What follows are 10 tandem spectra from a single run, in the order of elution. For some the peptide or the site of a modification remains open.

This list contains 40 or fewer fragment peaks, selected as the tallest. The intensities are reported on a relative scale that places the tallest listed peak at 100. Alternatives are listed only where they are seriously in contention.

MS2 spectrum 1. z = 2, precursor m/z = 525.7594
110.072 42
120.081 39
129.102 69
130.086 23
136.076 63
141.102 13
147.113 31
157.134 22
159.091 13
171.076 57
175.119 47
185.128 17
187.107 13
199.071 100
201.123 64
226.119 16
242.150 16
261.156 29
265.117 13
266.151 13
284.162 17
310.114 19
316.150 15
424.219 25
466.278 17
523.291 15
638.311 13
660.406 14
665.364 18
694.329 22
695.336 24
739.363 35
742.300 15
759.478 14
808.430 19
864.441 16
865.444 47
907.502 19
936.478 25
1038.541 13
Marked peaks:
y1+	147.113
y2+	261.156
y3+	424.219
y4+	523.291
y5+	638.311
y6+	739.363
b2+	199.071
y1-H2O+	129.102
y1-NH3+	130.086
a2+	171.076
a3+	284.162
int TDV	316.150
immonium Y	136.076
Assignment: [+26.0157]-DGLTDVYNK (confidence 0.80)
Neutral mass: 1049.504 Da

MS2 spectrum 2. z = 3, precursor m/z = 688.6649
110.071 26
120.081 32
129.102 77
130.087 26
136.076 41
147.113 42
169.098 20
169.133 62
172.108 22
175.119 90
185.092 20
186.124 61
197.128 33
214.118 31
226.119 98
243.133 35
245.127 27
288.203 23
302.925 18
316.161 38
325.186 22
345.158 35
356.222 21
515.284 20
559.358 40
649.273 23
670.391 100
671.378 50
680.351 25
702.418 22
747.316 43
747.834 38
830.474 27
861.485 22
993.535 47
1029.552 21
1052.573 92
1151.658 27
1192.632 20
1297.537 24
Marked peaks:
y1+	147.113
y13+	1297.537
y13++	649.273
b2+	214.118
b3+	345.158
y1-H2O+	129.102
y1-NH3+	130.087
a2+	186.124
immonium H	110.071
Assignment: NVMLLPVGSAD[-18.0106]DGAHSQNEK (confidence 0.10); or NVMLLPVGSADD[-18.0106]GAHSQNEK (confidence 0.10); or NVMLLPVGSADDGAHS[-18.0106]QNEK (confidence 0.05); or NVMLLPVGS[-18.0106]ADDGAHSQNEK (confidence 0.05)
The site of the modification is ambiguous.
Neutral mass: 2062.973 Da

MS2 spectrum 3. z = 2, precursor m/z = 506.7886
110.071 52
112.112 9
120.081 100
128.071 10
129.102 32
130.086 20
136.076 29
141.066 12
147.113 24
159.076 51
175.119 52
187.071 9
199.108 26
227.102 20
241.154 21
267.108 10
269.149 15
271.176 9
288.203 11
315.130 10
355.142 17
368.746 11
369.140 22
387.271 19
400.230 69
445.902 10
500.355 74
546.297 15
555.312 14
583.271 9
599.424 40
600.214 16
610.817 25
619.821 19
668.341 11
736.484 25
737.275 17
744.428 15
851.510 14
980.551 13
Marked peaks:
y1+	147.113
y7+	744.428
b2+	269.149
b5+	583.271
y1-H2O+	129.102
y1-NH3+	130.086
y5-H2O++	271.176
a1+	112.112
a2+	241.154
Assignment: [+26.0157]-IEANEALVK (confidence 0.40)
Neutral mass: 1011.563 Da

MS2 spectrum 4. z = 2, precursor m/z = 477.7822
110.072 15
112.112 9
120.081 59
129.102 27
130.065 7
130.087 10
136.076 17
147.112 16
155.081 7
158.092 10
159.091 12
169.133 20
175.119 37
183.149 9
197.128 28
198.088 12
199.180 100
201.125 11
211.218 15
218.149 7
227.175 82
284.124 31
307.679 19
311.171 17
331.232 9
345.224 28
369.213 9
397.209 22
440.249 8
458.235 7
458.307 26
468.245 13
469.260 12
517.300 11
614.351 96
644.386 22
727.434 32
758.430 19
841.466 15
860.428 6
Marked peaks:
y1+	175.119
y3+	345.224
y4+	458.307
y5+	644.386
y6+	758.430
b2+	197.128
b3+	311.171
y1-NH3+	158.092
a1+	112.112
a2+	169.133
immonium W	159.091
Assignment: [+26.0157]-LGNWLAVR (confidence 0.65)
Neutral mass: 953.550 Da

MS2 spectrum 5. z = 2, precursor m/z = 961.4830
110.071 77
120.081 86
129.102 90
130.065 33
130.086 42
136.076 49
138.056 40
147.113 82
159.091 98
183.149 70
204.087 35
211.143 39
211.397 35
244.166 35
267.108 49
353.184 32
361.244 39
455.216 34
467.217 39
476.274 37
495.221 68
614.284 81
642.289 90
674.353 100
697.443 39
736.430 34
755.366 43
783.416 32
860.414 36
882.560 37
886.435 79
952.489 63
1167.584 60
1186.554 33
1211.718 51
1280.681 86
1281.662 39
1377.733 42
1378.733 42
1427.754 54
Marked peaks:
y1+	147.113
y3+	361.244
y4+	476.274
y6+	736.430
y8+	952.489
y10+	1167.584
y11+	1280.681
y12+	1427.754
b4+	495.221
b5+	642.289
b6+	755.366
b10+	1186.554
y1-H2O+	129.102
y1-NH3+	130.086
int EH	267.108
immonium H	110.071
immonium F	120.081
Assignment: LN[+0.9840]EHFLNTTDFLDTIK (confidence 0.95)
Backbone bonds with an ion: 8 of 15
Source protein: Isocitrate dehydrogenase [NADP], mitochondrial (IDH2, P48735)
Position in protein: 427-442
Neutral mass: 1920.951 Da

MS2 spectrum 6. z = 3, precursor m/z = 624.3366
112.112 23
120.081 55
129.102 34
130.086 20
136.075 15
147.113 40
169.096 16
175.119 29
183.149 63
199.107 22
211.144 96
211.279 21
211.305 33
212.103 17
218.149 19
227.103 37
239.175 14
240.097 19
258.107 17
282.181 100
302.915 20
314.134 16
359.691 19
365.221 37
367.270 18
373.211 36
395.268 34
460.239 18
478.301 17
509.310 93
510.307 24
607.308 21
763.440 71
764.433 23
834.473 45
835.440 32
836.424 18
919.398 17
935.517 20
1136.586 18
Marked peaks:
y1+	147.113
y2+	218.149
y3+	365.221
y4+	478.301
y7+	763.440
y8+	834.473
y9+	935.517
y11+	1136.586
b2+	211.144
b3+	282.181
b4+	395.268
b5+	509.310
y1-H2O+	129.102
y1-NH3+	130.086
y7-H2O++	373.211
a1+	112.112
a2+	183.149
a4+	367.270
int PE-CO	199.107
int NP	212.103
int PE	227.103
int PES	314.134
immonium F	120.081
Assignment: [+26.0157]-LAALNPESNTAGLDIFAK (confidence 0.85)
Backbone bonds with an ion: 12 of 17
Source protein: Chloride intracellular channel protein 1 (CLIC1, O00299)
Position in protein: 96-113
Neutral mass: 1869.988 Da

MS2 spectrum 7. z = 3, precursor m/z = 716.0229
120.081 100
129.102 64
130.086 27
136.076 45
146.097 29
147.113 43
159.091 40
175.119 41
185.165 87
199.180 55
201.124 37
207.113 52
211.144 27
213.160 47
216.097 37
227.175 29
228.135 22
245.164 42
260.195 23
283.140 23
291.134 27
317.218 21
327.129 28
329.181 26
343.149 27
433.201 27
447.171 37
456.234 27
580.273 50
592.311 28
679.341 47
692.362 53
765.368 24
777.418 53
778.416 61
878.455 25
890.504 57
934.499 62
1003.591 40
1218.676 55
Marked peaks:
y1+	147.113
y4+	433.201
y5+	580.273
y6+	679.341
y7+	778.416
y9+	934.499
y1-H2O+	129.102
y1-NH3+	130.086
int PDN	327.129
immonium F	120.081
Assignment: [+26.0157]-GM[+15.9949]SLNLEPDNVGVVVFGNDK (confidence 0.25)
Neutral mass: 2145.047 Da

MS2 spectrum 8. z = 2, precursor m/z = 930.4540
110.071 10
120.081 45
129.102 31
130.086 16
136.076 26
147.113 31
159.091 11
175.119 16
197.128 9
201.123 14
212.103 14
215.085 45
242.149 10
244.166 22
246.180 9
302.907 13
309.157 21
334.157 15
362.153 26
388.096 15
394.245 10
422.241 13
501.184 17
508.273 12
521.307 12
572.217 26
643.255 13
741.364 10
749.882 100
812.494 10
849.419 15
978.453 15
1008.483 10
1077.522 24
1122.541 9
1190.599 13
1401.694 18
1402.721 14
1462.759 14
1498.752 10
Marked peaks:
y1+	147.113
y2+	246.180
y8+	849.419
y9+	978.453
y10+	1077.522
y11+	1190.599
y13+	1401.694
y14+	1498.752
y14++	749.882
b2+	215.085
b3+	362.153
y1-H2O+	129.102
y1-NH3+	130.086
y14-NH3++	741.364
a3+	334.157
int PN	212.103
int PPN	309.157
int PPNI	422.241
int PPNIV	521.307
immonium F	120.081
Assignment: [+26.0157]-MGFPPNIVESAAENMVK (confidence 0.80)
Neutral mass: 1858.893 Da

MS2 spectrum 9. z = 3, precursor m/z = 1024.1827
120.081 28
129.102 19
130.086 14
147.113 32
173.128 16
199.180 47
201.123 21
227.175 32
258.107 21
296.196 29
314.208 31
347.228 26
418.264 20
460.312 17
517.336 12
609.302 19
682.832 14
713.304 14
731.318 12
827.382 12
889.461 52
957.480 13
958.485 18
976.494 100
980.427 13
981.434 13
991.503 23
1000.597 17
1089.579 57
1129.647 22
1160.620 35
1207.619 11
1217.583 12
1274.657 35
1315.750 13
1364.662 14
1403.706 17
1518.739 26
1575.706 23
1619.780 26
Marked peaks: none
Assignment: no reliable match
Neutral mass: 3069.526 Da

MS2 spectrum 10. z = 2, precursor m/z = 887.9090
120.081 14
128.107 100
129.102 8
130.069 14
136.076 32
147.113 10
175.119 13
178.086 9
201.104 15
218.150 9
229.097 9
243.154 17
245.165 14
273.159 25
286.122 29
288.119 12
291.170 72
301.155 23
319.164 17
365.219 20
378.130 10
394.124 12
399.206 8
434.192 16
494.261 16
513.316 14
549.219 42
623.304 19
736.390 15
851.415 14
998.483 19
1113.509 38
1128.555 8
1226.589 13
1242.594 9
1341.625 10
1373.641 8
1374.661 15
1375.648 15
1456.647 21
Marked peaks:
y1+	147.113
y2+	218.150
y3+	365.219
y4+	494.261
y5+	623.304
y6+	736.390
y7+	851.415
y8+	998.483
y9+	1113.509
y10+	1226.589
y11+	1341.625
y12+	1456.647
b2+	319.164
b3+	434.192
b4+	549.219
y1-H2O+	129.102
b2-H2O+	301.155
a1+	128.107
a2+	291.170
int DFD	378.130
int YDD	394.124
immonium F	120.081
immonium Y	136.076
Assignment: [+42.0106]-LYDDIDFDIEEFAK (confidence 0.85)
Backbone bonds with an ion: 12 of 13
Source protein: Cytosolic non-specific dipeptidase (CNDP2, Q96KP4)
Position in protein: 276-289
Neutral mass: 1773.803 Da

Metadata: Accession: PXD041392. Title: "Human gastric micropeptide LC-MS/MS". The specimen is from Homo sapiens. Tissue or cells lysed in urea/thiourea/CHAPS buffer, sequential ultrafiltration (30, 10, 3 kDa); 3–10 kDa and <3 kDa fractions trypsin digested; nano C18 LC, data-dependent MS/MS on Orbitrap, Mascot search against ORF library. Conditions of this sample: extract: 3-10 kDa ultrafiltration fraction. Digest: trypsin. Acquisition: HCD on Orbitrap Fusion Lumos.